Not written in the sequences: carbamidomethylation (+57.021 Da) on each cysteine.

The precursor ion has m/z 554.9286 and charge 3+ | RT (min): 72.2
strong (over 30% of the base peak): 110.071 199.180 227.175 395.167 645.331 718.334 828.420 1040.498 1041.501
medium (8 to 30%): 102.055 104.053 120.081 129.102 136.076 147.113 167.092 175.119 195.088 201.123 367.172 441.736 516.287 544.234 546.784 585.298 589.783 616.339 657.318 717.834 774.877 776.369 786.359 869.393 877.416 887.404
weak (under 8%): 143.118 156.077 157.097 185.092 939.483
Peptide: EREEIETMENLNR
Reliability: firm
Modifications: none
Explained intensity: 24%
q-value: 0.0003
Protein: Adenylate cyclase type 2 (ADCY2, Q08462)
Location: 841-853
Neutral mass: 1661.764 Da
Residues whose order the peaks leave open: E1-E4, N10-N12
Annotation:
645.33  y5
102.06  a1
516.29  y4
544.23  b4
657.32  b5
175.12  y1
786.36  b6
877.42  y7
104.05  imm M
776.37  y6
869.39  b7-H2O
887.40  b7

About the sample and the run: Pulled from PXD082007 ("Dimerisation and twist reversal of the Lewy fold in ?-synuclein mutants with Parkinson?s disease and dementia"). Sample species: Homo sapiens. Sample conditions: material: brain; extract: sarkosyl-insoluble fraction; clinical group: Parkinson's disease; method: label-free LC-MS/MS, Q Exactive Plus. The proteins were cleaved with trypsin. These are HCD spectra.